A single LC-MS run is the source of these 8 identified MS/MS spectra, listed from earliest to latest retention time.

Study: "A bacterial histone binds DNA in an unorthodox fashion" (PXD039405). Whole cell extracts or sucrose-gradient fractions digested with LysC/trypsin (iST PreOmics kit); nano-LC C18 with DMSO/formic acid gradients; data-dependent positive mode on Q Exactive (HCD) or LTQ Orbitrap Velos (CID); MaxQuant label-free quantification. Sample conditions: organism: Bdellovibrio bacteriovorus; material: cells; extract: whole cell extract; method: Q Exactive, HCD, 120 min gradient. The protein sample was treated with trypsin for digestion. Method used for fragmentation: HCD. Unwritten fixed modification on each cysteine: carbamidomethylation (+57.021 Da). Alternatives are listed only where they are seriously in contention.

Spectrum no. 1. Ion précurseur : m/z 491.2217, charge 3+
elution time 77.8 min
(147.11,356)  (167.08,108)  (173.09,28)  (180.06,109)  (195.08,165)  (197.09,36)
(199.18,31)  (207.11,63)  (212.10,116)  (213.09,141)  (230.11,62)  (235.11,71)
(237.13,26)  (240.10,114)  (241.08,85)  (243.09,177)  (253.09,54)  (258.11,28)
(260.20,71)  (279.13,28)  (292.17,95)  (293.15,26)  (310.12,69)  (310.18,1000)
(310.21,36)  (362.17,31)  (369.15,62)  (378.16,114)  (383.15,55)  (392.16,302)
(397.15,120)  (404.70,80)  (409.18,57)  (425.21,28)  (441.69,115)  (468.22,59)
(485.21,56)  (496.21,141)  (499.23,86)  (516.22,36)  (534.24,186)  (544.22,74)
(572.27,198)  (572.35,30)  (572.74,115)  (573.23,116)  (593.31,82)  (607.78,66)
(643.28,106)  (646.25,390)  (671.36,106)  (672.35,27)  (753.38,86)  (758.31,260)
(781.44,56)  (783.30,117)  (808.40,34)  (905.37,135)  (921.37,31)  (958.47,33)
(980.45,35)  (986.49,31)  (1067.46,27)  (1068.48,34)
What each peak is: 147.11 y1+ +K | 310.18 y2+ +Y | 425.21 y3+ +D | 572.27 y4+ +F | 808.40 y6+ +HV | 404.70 y6++ | 980.45 y8+ +GD | 534.24 y9++ +S | 607.78 y10++ +F | 258.11 b2+ +QE | 292.17 y2-H2O+ | 293.15 y2-NH3+ | 240.10 b2-H2O+ | 241.08 b2-NH3+ | 646.25 b6-H2O+ | 783.30 b7-H2O+ | 392.16 b7-H2O++ | 441.69 b8-H2O++ | 572.74 b10-H2O++ | 573.23 b10-NH3++ | 230.11 a2+ | 485.21 precursor-H2O+++ | 207.11 int(FS-CO) | 235.11 int(FS) | 237.13 int(HV) | 253.09 int(DH) | 310.12 int(GDH) | 362.17 int(VFD) | 397.15 int(SGDH) | 409.18 int(GDHV) | 499.23 int(DHVF)
Candidate: QEFSGDHVFDYK, very strong
Intensity explained: 61%

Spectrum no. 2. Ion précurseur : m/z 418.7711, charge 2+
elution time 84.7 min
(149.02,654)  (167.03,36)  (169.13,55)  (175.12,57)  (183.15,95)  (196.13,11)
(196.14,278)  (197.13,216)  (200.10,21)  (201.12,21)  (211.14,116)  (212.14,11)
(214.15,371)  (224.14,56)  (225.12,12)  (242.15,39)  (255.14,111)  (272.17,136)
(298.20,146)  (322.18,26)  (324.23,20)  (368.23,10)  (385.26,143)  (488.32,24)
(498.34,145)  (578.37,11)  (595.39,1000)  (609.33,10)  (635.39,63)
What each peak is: 175.12 y1+ +R | 272.17 y2+ +P | 385.26 y3+ +I | 498.34 y4+ +L | 595.39 y5+ +P | 298.20 y5++ | 242.15 b2+ +QI | 255.14 y2-NH3+ | 368.23 y3-NH3+ | 578.37 y5-NH3+ | 224.14 b2-H2O+ | 225.12 b2-NH3+ | 322.18 b3-NH3+ | 214.15 a2+ | 183.15 int(IP-CO) | 211.14 int(IP) | 324.23 int(IPL)
Candidate: QIPLIPR, very strong
Intensity explained: 64%

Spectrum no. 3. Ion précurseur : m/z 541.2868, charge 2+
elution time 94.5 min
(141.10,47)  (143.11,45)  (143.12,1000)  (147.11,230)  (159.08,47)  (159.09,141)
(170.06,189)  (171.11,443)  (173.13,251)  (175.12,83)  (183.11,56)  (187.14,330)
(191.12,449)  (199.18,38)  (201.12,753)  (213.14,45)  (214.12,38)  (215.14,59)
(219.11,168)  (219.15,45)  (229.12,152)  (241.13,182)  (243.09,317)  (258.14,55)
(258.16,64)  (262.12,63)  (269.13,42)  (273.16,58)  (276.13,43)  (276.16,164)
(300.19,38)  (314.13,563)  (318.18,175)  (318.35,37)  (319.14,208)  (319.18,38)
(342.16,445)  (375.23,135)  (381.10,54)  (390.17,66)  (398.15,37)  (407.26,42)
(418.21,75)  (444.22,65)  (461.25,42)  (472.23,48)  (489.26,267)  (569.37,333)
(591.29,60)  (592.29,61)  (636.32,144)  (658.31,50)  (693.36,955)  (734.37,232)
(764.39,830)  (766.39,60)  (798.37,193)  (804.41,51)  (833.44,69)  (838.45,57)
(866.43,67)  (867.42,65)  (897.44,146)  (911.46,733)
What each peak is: 147.11 y1+ +K | 276.16 y2+ +E | 375.23 y3+ +V | 489.26 y4+ +N | 693.36 y6+ +GF | 764.39 y7+ +A | 911.46 y8+ +F | 171.11 b2+ +AV | 318.18 b3+ +F | 258.14 y2-H2O+ | 143.12 a2+ | 191.12 int(FA-CO) | 201.12 int(VE-CO) | 214.12 int(NV) | 219.11 int(FA) | 229.12 int(VE) | 262.12 int(FN) | 319.14 int(GFN) | 418.21 int(GFNV)
Candidate: AVFAGFNVEK, very strong
Intensity explained: 57%

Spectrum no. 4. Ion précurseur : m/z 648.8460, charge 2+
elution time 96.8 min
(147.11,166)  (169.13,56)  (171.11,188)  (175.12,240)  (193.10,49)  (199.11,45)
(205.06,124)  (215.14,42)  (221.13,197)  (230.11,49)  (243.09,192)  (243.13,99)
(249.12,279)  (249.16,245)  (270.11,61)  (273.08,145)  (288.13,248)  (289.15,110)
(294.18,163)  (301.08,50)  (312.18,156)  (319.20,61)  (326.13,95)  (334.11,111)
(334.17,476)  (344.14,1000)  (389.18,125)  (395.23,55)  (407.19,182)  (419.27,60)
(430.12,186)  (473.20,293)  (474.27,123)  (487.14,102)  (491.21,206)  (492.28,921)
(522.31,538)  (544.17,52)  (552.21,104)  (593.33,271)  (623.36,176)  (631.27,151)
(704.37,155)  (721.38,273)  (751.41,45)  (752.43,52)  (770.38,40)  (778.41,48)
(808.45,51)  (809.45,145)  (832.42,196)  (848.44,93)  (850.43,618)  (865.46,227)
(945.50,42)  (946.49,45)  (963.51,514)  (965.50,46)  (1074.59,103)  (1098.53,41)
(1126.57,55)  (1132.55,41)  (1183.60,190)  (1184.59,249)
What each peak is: 147.11 y1+ +K | 294.18 y2+ +F | 395.23 y3+ +T | 492.28 y4+ +P | 593.33 y5+ +T | 721.38 y6+ +Q | 850.43 y7+ +E | 963.51 y8+ +L | 1126.57 y9+ +Y | 1183.60 y10+ +G | 171.11 b2+ +LG | 334.17 b3+ +Y | 474.27 y4-H2O+ | 832.42 y7-H2O+ | 945.50 y8-H2O+ | 946.49 y8-NH3+
Candidate: LGYLEQTPTFK, very strong
Intensity explained: 37%

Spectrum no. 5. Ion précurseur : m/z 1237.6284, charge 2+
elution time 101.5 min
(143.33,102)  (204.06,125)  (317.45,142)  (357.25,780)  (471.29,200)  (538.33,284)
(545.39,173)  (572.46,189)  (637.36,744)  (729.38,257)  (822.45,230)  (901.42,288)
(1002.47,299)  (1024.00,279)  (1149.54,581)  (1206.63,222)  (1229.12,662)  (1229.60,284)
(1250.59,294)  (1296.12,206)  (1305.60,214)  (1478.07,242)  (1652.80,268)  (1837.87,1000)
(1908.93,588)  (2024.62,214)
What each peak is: 357.25 y3+ +PLK | 471.29 y4+ +N | 729.38 y6+ +EE | 901.42 y8+ +GD | 1002.47 y9+ +T | 1149.54 y10+ +F | 1250.59 y11+ +T | 1652.80 y15+ | 1837.87 y17+ +GQ | 1908.93 y18+ +A | 637.36 b6+ | 822.45 b8+ +GQ | 1206.63 b12-H2O+ | 1229.12 precursor-NH3++
Candidate: LTLTHAGQTSTLTFTGDEENPLK, strong
Intensity explained: 72%

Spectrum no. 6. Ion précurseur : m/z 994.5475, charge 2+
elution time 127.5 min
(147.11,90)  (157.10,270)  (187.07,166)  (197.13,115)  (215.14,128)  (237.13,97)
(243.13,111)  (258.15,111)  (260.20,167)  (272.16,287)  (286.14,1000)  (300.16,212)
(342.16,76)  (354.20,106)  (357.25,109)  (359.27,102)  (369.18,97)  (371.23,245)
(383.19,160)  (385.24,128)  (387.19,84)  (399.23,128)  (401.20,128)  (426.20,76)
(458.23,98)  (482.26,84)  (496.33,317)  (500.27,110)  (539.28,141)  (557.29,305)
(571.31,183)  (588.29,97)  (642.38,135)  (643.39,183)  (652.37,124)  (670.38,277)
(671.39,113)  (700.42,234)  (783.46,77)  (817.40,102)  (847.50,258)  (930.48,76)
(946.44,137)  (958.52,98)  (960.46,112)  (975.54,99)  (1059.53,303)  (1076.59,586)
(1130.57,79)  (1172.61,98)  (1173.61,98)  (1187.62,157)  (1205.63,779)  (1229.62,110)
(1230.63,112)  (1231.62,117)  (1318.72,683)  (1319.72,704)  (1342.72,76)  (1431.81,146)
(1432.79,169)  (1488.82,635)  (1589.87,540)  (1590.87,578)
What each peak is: 147.11 y1+ +K | 260.20 y2+ +I | 359.27 y3+ +V | 496.33 y4+ +H | 643.39 y5+ +F | 700.42 y6+ +G | 975.54 y8+ +QF | 1076.59 y9+ +T | 1205.63 y10+ +E | 1318.72 y11+ +I | 1431.81 y12+ +L | 1488.82 y13+ +G | 1589.87 y14+ +T | 157.10 b2+ +VG | 286.14 b3+ +E | 399.23 b4+ +I | 500.27 b5+ +T | 557.29 b6+ +G | 670.38 b7+ +L | 783.46 b8+ +I | 958.52 y8-NH3+ | 1187.62 y10-H2O+ | 482.26 b5-H2O+ | 539.28 b6-H2O+ | 652.37 b7-H2O+ | 258.15 a3+ | 371.23 a4+ | 642.38 a7+ | 187.07 int(GE) | 197.13 int(IT-H2O) | 215.14 int(IT) | 237.13 int(HV) | 243.13 int(EI) | 272.16 int(ITG) | 300.16 int(GEI) | 385.24 int(ITGL) | 401.20 int(GEIT) | 1319.72 y11+ iso1 | 1590.87 y14+ iso1
Candidate: VGEITGLIETQFGFHVIK, very strong
Intensity explained: 77%

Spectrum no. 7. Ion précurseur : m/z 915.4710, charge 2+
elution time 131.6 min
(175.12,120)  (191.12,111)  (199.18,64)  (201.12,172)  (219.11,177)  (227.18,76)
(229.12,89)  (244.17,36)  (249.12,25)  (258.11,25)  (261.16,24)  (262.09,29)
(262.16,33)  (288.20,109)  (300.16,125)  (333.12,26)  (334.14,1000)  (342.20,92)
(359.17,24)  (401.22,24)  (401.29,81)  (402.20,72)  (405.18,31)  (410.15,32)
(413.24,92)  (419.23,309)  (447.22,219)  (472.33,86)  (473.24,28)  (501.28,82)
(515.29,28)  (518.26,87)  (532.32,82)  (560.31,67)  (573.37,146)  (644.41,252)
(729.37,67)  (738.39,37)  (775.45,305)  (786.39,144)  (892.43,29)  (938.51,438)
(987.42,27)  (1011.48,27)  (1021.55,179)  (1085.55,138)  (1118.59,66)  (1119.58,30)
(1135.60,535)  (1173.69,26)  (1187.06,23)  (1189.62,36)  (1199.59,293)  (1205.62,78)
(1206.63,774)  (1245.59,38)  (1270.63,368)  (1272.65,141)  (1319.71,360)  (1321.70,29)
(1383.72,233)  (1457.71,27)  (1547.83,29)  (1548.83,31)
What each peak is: 175.12 y1+ +R | 288.20 y2+ +L | 401.29 y3+ +I | 472.33 y4+ +A | 573.37 y5+ +T | 644.41 y6+ +A | 775.45 y7+ +M | 938.51 y8+ +Y | 1085.55 y9+ +M[Oxidation] | 1199.59 y10+ +N | 1270.63 y11+ +A | 1383.72 y12+ +L | 219.11 b2+ +FA | 334.14 b3+ +D | 447.22 b4+ +I | 560.31 b5+ +L | 892.43 b8+ +ANM[Oxidation] | 1021.55 y9-CH4SO+ | 1135.60 y10-CH4SO+ | 1206.63 y11-CH4SO+ | 1319.71 y12-CH4SO+ | 1547.83 y14-CH4SO+ | 191.12 a2+ | 419.23 a4+ | 532.32 a5+ | 199.18 int(IL-CO) | 201.12 int(DI-CO) | 227.18 int(IL) | 229.12 int(DI) | 262.09 int(NM[Oxidation]) | 300.16 int(ADI) | 333.12 int(ANM[Oxidation]) | 342.20 int(DIL) | 413.24 int(ADIL) | 1548.83 y14-CH4SO+ iso1
Candidate: FADILANM[Oxidation]YMATAILR, very strong
Intensity explained: 84%

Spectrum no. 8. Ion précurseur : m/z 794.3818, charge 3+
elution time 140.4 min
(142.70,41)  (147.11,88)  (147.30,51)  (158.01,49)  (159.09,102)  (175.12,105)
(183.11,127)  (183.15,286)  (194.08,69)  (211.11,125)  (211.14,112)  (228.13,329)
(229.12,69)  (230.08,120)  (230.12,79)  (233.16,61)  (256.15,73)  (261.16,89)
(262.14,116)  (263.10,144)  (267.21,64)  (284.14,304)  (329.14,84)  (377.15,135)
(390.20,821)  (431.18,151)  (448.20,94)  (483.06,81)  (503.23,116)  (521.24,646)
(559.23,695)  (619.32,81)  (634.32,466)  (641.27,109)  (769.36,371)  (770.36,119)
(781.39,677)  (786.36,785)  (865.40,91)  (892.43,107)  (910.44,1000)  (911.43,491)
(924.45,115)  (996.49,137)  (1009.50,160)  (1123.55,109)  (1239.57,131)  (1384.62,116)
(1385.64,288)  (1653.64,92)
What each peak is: 147.11 y1+ +K | 262.14 y2+ +D | 390.20 y4+ +GA | 521.24 y5+ +M | 634.32 y6+ +L | 781.39 y7+ +F | 910.44 y8+ +E | 1009.50 y9+ +V | 1123.55 y10+ +N | 1385.64 y12+ +FD | 228.13 b2+ +LN | 786.36 b6+ | 996.49 b8+ +PI | 503.23 y5-H2O+ | 892.43 y8-H2O+ | 211.11 b2-NH3+ | 641.27 b5-NH3+ | 865.40 b7-H2O+ | 183.15 int(PI-CO) | 211.14 int(PI) | 229.12 int(VE) | 230.08 int(DN) | 233.16 int(IF-CO) | 256.15 int(PW-CO) | 261.16 int(IF) | 263.10 int(FD) | 284.14 int(PW) | 329.14 int(DNV) | 377.15 int(FDN) | 431.18 int(PWM[Oxidation]) | 559.23 int(PWM[Oxidation]Q) | 159.09 immonium W
Candidate: LNPWM[Oxidation]QPIFDNVEFLMGADK, very strong
Intensity explained: 79%